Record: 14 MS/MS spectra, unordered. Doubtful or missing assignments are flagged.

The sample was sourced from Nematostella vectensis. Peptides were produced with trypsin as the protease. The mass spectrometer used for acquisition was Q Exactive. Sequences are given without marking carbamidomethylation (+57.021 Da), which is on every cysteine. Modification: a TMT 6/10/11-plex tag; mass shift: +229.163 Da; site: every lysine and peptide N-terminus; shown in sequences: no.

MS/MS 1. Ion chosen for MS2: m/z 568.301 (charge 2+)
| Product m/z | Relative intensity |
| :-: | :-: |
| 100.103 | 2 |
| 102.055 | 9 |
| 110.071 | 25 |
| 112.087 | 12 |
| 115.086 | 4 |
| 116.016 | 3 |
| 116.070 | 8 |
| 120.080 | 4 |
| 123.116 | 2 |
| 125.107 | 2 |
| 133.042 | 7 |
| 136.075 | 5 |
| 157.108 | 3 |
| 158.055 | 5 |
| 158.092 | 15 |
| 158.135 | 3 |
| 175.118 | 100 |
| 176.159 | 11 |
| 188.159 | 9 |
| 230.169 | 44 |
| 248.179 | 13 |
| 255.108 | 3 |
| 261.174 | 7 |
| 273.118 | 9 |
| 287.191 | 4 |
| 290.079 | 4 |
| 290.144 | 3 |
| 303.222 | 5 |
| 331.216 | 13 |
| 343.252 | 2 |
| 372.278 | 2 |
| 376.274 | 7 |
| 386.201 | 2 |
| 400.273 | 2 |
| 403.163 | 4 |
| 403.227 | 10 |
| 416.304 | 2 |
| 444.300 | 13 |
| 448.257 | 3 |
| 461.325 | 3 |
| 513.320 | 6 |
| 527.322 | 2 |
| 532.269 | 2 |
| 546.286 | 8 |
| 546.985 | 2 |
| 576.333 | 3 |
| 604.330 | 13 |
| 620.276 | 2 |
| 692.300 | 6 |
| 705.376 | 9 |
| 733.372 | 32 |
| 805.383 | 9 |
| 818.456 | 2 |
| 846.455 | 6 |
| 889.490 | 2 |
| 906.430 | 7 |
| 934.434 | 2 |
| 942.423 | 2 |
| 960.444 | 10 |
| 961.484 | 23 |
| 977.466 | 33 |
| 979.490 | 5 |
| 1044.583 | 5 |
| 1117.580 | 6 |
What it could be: unidentified

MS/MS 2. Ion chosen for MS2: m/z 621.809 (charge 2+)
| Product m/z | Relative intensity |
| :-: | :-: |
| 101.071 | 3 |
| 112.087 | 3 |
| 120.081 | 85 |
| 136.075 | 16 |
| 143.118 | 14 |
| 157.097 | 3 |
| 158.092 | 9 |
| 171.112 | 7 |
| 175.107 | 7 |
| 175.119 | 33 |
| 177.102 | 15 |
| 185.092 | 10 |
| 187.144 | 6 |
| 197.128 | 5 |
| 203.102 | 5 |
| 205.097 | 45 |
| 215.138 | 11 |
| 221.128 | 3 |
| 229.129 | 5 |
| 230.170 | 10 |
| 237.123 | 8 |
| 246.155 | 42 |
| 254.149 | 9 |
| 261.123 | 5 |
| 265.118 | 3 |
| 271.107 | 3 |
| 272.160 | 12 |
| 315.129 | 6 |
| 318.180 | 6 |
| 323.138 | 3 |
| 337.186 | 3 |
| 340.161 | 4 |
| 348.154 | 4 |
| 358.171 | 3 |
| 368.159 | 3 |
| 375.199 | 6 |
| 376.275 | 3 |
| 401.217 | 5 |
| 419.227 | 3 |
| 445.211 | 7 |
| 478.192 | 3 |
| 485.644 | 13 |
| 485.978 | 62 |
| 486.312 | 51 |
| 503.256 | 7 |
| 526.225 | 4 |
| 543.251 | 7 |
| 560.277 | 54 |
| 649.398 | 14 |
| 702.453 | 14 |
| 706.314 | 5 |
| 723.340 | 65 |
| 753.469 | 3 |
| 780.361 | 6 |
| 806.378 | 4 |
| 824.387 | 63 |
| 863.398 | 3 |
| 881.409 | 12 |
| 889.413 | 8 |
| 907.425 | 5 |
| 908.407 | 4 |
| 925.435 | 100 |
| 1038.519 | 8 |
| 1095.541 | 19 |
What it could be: no reliable match

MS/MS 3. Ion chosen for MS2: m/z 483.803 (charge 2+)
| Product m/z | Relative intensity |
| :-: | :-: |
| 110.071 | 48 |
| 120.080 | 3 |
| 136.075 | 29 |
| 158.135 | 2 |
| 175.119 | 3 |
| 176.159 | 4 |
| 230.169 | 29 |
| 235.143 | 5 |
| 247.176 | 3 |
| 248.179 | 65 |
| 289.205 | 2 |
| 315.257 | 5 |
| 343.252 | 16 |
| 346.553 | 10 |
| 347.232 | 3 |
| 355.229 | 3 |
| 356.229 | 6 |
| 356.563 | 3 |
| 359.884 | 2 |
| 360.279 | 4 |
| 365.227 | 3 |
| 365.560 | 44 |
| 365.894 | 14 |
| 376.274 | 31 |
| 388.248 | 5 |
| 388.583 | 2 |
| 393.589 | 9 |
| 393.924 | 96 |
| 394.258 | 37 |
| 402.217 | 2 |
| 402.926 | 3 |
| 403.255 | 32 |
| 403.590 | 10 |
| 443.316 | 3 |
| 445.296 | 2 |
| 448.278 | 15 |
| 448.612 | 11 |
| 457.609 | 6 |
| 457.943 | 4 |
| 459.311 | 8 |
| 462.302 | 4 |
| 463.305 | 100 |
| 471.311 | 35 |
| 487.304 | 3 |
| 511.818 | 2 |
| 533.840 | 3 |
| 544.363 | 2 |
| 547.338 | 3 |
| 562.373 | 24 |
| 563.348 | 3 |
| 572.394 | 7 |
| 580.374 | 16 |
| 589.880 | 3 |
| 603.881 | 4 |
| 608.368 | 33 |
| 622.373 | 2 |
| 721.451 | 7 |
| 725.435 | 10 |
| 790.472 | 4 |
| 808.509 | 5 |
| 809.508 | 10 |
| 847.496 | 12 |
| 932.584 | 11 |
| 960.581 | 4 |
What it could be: no confident match

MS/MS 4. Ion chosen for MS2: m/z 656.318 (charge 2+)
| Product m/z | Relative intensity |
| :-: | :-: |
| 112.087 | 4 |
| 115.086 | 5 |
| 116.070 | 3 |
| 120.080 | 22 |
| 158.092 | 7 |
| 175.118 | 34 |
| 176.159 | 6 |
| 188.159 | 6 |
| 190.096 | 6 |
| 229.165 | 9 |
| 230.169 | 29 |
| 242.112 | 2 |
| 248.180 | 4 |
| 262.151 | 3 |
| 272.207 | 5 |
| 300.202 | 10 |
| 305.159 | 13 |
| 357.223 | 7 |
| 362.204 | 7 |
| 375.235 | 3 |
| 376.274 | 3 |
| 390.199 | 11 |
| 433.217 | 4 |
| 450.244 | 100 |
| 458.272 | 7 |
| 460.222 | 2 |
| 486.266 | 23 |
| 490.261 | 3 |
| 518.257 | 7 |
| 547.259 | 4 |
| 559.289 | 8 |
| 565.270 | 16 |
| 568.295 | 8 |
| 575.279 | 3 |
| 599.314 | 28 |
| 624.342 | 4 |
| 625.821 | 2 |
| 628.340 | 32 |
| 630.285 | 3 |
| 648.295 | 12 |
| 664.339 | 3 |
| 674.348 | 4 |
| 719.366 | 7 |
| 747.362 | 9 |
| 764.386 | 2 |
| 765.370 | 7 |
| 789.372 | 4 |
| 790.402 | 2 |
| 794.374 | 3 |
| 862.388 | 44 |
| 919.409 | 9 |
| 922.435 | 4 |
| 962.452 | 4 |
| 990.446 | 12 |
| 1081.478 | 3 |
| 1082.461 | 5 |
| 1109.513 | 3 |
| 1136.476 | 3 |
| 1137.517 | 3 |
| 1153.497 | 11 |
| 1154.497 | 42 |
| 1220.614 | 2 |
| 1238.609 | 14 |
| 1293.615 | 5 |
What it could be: none found

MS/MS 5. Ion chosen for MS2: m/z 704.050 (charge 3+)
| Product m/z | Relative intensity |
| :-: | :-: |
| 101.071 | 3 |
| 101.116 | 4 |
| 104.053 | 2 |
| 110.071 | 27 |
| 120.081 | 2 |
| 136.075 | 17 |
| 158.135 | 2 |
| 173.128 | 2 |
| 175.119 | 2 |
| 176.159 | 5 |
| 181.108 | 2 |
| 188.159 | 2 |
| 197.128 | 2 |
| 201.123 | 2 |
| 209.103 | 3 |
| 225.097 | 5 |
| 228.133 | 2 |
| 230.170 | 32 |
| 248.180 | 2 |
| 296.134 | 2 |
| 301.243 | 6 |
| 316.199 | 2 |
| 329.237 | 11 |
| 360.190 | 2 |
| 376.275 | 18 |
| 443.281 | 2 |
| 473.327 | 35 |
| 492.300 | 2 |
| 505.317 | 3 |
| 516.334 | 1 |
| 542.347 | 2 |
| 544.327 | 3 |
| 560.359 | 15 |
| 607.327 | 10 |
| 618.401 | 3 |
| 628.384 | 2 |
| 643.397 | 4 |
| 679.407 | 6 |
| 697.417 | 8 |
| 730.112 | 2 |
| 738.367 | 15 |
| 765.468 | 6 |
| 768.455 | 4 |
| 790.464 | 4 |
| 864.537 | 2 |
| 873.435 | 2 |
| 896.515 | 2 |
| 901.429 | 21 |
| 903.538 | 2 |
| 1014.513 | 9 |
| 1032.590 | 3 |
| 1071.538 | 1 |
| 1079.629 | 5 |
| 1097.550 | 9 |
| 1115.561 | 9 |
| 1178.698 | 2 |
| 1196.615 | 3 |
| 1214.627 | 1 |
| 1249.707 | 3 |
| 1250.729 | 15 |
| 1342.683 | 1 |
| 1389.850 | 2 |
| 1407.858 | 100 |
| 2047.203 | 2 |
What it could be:
1) VYDMYITVQAHSPK [99%]
Protein: 26S proteasome non-ATPase regulatory subunit 5 (NEMVEDRAFT_v1g246485, A7SP09)
Order not shown by the fragments: none
Ion assignments: 376.275 = y_1, 473.327 = y_2, 560.359 = y_3, 697.417 = y_4, 768.455 = y_5, 896.515 = y_6, 329.237 = b_1, 492.300 = b_2, 607.327 = b_3, 738.367 = b_4, 901.429 = b_5, 1014.513 = b_6, 1115.561 = b_7, 1214.627 = b_8, 1342.683 = b_9, 542.347 = y_3-H2O, 679.407 = y_4-H2O, 1097.550 = b_7-H2O, 1196.615 = b_8-H2O, 301.243 = a_1, 873.435 = a_5, 173.128 = internal-TV-CO, 181.108 = internal-AH-CO, 201.123 = internal-TV, 209.103 = internal-AH, 225.097 = internal-HS, 228.133 = internal-VQ, 296.134 = internal-AHS, 101.071 = imm. Q, 104.053 = imm. M, 110.071 = imm. H, 136.075 = imm. Y, 230.170 = intact tag

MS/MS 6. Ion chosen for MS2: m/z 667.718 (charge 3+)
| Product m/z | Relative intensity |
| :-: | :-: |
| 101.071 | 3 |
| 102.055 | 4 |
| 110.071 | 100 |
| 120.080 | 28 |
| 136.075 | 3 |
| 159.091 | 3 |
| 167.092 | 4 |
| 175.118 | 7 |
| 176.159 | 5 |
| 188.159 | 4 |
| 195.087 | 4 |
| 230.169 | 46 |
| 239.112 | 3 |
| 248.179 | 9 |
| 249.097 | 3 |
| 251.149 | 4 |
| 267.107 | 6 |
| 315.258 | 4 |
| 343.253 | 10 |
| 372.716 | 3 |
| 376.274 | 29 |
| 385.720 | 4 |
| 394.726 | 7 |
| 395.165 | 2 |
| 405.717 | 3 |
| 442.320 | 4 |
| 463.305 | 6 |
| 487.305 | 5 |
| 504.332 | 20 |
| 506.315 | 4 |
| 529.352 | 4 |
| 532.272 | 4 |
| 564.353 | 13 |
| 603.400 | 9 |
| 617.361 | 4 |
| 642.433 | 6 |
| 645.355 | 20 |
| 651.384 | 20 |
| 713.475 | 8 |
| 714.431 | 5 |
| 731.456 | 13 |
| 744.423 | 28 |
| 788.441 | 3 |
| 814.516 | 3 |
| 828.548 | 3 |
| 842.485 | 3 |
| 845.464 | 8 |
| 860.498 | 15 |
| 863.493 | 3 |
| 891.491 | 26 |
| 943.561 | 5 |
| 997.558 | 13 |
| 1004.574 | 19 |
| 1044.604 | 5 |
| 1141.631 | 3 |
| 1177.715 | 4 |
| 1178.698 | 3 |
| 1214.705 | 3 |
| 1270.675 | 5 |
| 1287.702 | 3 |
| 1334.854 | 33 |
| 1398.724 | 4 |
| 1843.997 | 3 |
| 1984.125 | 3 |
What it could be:
1) MNGLVFLHEQVQK [99%]
Order not shown by the fragments: M1-G3
Ion assignments: 376.274 = y_1, 504.332 = y_2, 603.400 = y_3, 731.456 = y_4, 860.498 = y_5, 997.558 = y_6, 532.272 = b_3, 645.355 = b_4, 744.423 = b_5, 891.491 = b_6, 1004.574 = b_7, 1141.631 = b_8, 1270.675 = b_9, 1398.724 = b_10, 487.305 = y_2-NH3, 714.431 = y_4-NH3, 842.485 = y_5-H2O, 617.361 = a_4, 863.493 = a_6, 239.112 = internal-HE-CO, 249.097 = internal-HE-H2O, 251.149 = internal-LH, 267.107 = internal-HE, 395.165 = internal-HEQ, 101.071 = imm. Q, 102.055 = imm. E, 110.071 = imm. H, 120.080 = imm. F, 230.169 = intact tag

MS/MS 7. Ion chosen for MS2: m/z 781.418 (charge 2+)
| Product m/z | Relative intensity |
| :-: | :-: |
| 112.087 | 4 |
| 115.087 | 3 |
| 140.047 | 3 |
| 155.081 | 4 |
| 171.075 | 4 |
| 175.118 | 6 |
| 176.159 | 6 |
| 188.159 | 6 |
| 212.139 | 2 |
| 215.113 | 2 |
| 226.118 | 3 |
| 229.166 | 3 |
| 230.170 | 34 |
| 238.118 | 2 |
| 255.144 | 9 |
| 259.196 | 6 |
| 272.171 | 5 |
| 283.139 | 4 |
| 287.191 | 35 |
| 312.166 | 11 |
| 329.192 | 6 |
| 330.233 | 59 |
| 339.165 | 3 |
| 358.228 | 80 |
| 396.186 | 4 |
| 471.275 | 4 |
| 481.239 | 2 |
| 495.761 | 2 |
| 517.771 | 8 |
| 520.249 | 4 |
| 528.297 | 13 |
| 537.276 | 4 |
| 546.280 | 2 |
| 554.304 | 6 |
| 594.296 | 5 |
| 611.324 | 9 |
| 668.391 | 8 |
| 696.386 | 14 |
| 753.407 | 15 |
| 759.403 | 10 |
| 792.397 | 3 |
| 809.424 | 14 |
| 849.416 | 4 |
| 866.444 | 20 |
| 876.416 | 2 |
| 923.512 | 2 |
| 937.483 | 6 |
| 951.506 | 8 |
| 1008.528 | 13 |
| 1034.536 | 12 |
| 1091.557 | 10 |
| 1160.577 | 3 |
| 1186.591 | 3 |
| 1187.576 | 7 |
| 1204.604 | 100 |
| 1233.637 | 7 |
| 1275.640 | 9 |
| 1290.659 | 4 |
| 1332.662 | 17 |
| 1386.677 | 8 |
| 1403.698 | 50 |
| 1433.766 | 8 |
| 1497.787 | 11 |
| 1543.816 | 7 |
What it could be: no confident match

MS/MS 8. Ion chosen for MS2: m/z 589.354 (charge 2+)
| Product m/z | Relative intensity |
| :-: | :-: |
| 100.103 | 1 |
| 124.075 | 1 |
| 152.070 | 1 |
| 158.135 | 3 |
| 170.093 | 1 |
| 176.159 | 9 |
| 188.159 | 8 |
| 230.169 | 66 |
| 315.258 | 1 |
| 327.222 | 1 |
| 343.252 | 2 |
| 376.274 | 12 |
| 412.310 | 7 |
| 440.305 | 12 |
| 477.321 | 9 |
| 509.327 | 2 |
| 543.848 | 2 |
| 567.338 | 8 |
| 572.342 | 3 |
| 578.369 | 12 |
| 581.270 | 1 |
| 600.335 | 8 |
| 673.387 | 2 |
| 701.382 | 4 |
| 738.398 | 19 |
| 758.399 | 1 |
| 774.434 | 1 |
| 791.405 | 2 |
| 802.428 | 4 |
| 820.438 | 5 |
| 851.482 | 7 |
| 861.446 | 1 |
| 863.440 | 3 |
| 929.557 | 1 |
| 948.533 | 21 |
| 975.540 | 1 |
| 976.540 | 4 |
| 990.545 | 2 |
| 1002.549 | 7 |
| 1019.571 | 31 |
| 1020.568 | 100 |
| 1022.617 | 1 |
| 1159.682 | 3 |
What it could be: unidentified

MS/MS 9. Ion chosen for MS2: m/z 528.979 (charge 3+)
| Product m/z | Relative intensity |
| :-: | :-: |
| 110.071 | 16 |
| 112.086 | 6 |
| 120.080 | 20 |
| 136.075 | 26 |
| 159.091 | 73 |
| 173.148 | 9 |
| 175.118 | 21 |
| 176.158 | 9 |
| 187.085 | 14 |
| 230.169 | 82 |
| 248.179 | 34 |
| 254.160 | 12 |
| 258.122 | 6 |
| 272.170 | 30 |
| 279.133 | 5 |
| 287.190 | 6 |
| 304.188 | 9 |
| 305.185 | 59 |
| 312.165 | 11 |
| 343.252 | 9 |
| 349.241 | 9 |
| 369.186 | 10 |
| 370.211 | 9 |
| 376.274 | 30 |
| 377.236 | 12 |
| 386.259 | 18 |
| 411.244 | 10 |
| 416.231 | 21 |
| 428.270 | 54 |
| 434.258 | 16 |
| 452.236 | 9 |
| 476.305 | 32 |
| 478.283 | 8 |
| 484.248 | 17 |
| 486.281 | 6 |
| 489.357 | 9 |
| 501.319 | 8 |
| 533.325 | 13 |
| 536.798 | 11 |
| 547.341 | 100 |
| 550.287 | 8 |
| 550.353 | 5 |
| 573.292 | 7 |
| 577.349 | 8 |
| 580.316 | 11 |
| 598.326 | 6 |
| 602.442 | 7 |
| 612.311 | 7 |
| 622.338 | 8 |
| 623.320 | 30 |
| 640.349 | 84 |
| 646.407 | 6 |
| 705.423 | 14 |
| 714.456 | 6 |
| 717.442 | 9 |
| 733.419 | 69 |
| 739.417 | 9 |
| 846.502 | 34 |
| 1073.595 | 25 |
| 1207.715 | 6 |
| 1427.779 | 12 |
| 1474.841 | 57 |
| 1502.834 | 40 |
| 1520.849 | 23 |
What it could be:
1) FVAWLVPDRPR [98%]
Protein: Anoctamin (NEMVEDRAFT_v1g30680, A7RKU9)
Order not shown by the fragments: P7-D8
Ion assignments: 175.118 = y_1, 272.170 = y_2, 428.270 = y_3, 640.349 = y_5, 739.417 = y_6, 370.211 = y_6^2, 377.236 = b_1, 476.305 = b_2, 547.341 = b_3, 733.419 = b_4, 846.502 = b_5, 254.160 = y_2-H2O, 411.244 = y_3-NH3, 622.338 = y_5-H2O, 623.320 = y_5-NH3, 312.165 = y_5-NH3^2, 349.241 = a_1, 705.423 = a_4, 258.122 = internal-AW, 369.186 = internal-PDR, 112.086 = imm. R-NH3, 120.080 = imm. F, 159.091 = imm. W, 230.169 = intact tag

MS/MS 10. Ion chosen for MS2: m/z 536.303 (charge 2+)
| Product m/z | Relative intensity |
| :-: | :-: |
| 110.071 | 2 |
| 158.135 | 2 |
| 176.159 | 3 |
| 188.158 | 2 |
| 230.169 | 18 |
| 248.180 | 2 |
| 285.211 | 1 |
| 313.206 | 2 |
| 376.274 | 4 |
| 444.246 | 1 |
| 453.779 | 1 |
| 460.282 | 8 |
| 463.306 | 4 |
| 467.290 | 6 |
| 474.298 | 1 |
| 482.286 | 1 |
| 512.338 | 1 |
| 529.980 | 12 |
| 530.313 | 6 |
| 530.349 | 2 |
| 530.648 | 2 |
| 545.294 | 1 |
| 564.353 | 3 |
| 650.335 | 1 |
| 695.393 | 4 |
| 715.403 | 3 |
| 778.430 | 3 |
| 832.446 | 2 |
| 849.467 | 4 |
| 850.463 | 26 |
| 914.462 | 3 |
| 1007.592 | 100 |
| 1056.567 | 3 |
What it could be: unassigned

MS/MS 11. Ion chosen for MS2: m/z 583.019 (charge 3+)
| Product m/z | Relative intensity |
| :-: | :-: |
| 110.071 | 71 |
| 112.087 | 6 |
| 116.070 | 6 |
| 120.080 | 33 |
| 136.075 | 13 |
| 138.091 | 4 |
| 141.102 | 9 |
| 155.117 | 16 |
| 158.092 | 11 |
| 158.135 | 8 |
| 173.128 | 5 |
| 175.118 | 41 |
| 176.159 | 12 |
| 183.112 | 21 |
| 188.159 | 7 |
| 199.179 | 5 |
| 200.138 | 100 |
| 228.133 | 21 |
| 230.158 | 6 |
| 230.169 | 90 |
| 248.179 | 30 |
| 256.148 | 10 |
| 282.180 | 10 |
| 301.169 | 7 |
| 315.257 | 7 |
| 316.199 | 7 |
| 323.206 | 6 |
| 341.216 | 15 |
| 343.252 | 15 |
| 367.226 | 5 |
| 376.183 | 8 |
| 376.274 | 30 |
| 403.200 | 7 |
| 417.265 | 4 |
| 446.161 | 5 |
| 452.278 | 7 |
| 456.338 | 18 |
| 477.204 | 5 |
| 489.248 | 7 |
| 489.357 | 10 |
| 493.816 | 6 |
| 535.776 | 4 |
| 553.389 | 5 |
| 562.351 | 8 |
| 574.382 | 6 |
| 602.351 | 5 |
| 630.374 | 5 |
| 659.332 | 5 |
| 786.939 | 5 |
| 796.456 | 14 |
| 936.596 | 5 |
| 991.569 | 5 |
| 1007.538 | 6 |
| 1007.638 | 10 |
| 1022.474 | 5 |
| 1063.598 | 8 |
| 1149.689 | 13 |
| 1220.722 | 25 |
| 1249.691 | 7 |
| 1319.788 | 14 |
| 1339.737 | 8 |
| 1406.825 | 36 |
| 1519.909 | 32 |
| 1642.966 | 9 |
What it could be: not identified

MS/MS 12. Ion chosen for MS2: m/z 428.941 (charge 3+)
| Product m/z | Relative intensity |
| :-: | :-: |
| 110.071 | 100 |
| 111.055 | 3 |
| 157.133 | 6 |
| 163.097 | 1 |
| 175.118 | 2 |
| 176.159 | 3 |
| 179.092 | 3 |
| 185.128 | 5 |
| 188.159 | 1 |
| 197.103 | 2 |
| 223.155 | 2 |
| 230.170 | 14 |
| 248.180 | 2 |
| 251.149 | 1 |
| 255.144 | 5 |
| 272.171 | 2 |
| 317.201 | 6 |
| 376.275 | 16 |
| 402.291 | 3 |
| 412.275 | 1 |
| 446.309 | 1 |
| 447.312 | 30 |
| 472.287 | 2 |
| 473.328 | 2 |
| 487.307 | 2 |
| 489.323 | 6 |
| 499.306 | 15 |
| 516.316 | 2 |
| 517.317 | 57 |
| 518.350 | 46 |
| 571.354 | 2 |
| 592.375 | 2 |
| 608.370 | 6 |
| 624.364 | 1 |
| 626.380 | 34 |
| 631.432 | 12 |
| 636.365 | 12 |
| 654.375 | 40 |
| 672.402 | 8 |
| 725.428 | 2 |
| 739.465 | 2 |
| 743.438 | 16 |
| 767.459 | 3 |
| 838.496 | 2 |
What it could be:
1) SLSHLAAK [95%]
Protein: Maestro heat-like repeat-containing protein family member 1 (NEMVEDRAFT_v1g89449, A7RPZ1)
Order not shown by the fragments: L2-S3
Ion assignments: 376.275 = y_1, 447.312 = y_2, 518.350 = y_3, 631.432 = y_4, 317.201 = b_1, 517.317 = b_3, 654.375 = b_4, 767.459 = b_5, 838.496 = b_6, 412.275 = b_2-H2O, 499.306 = b_3-H2O, 636.365 = b_4-H2O, 402.291 = a_2, 489.323 = a_3, 626.380 = a_4, 739.465 = a_5, 157.133 = internal-LA-CO, 185.128 = internal-LA, 223.155 = internal-HL-CO, 251.149 = internal-HL, 110.071 = imm. H, 230.170 = intact tag

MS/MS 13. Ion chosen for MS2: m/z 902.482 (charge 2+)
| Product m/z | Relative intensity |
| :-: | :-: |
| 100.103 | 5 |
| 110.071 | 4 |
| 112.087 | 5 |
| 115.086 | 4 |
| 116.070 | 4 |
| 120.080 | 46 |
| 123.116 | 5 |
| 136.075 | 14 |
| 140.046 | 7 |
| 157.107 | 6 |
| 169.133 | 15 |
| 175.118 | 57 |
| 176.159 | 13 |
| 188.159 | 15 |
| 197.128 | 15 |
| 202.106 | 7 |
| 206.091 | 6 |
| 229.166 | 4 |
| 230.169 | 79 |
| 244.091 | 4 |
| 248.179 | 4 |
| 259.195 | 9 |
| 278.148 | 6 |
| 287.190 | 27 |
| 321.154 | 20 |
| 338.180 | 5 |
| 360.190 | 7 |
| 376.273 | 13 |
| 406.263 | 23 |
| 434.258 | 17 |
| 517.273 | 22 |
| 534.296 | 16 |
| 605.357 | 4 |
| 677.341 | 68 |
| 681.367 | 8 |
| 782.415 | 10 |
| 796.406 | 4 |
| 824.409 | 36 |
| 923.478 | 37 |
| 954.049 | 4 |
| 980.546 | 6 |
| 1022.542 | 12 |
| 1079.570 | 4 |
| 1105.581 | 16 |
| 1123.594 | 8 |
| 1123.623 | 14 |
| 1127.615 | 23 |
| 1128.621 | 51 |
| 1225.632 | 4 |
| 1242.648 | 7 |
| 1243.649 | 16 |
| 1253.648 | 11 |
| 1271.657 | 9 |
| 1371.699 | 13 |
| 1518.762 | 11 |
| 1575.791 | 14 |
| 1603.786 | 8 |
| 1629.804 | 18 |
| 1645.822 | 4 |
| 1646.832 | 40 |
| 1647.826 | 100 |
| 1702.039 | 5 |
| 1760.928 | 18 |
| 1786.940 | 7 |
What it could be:
1) GFQDFVVTFPVYR [99%]
Protein: C2 domain-containing protein (NEMVEDRAFT_v1g118383, A7SHC5)
Order not shown by the fragments: P10-V11
Ion assignments: 175.118 = y_1, 338.180 = y_2, 534.296 = y_4, 681.367 = y_5, 782.415 = y_6, 980.546 = y_8, 1127.615 = y_9, 1242.648 = y_10, 287.190 = b_1, 434.258 = b_2, 677.341 = b_4, 824.409 = b_5, 923.478 = b_6, 1022.542 = b_7, 1123.594 = b_8, 157.107 = y_1-H2O, 321.154 = y_2-NH3, 517.273 = y_4-NH3, 1105.581 = b_8-H2O, 259.195 = a_1, 406.263 = a_2, 169.133 = internal-PV-CO, 197.128 = internal-PV, 244.091 = internal-QD, 360.190 = internal-PVY, 112.087 = imm. R-NH3, 120.080 = imm. F, 136.075 = imm. Y, 230.169 = intact tag

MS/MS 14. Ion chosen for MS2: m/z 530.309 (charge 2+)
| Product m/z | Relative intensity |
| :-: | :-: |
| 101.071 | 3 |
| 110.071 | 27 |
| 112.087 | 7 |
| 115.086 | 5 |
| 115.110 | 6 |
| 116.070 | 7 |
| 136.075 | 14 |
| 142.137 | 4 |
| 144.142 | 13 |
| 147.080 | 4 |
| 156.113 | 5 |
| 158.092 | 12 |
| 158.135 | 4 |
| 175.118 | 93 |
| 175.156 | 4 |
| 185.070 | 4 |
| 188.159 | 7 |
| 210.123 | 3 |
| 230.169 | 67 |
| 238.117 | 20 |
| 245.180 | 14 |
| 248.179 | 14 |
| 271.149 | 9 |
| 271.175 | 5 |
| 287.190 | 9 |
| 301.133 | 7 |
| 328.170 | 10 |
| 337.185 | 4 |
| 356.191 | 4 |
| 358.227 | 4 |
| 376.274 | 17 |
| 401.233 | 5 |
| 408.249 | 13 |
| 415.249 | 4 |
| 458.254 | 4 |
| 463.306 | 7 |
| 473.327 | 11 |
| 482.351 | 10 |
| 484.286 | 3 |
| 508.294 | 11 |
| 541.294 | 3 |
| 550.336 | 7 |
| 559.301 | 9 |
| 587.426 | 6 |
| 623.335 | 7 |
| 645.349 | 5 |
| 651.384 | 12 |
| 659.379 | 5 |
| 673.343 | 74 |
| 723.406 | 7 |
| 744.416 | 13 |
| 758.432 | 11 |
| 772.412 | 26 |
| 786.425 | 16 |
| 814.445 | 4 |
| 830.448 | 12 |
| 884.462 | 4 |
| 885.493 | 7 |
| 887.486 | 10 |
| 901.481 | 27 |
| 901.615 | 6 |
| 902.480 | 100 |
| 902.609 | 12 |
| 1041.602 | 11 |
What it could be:
1) GNGTNVIR [45%]
2) GNGTNIVR [45%]
The fragments do not clearly separate these candidates.
Ion assignments for the first candidate: 175.118 = y_1, 659.379 = y_6, 287.190 = b_1, 401.233 = b_2, 458.254 = b_3, 559.301 = b_4, 673.343 = b_5, 772.412 = b_6, 885.493 = b_7, 158.092 = y_1-NH3, 271.175 = y_2-NH3, 484.286 = y_4-NH3, 541.294 = b_4-H2O, 645.349 = a_5, 744.416 = a_6, 112.087 = imm. R-NH3, 230.169 = intact tag